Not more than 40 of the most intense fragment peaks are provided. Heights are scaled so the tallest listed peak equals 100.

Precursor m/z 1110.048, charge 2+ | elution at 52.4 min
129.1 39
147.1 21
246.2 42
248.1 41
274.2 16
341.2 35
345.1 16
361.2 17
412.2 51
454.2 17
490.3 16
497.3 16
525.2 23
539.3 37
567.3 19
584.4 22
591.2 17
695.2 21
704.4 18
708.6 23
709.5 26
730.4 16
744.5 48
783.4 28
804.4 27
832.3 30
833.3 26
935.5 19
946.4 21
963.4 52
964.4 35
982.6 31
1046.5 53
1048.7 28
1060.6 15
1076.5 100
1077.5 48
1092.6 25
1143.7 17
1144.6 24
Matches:
  C[Carbamidomethyl]IVGHQHMIPENALEEITK (confidence 99%)
Molecular formula: C95H155N27O30S2
Calculated monoisotopic mass: 2218.0875 Da
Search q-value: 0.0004
Source protein: Nuclear receptor-binding protein (NRBP1, Q9UHY1)
Measured neutral mass: 2218.081 Da
Labelled peaks: 129.1 (y1-H2O), 147.1 (y1), 246.2 (a2), 248.1 (y2), 274.2 (b2), 345.1 (a3), 361.2 (y3), 412.2 (b4-H2O), 490.3 (y4), 567.3 (b5), 695.2 (b6), 744.5 (b13^2), 832.3 (b7), 946.4 (b8-NH3), 963.4 (b8), 964.4 (b8+i), 1046.5 (y9), 1076.5 (b9), 1077.5 (b9+i), 1143.7 (y10)

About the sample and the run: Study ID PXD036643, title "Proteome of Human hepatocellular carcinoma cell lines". Species sampled: Homo sapiens. Cells lysed in T-PER with sonication, FASP trypsin digestion, high-pH reversed-phase tip fractionation into six fractions; nanoLC C18 80-min gradient on Orbitrap Fusion Lumos, DDA with HCD and ion-trap MS2. Proteins were proteolysed with trypsin. For these spectra the fragmentation method was HCD. Fragments were measured at unit resolution, so match them within 0.5 m/z.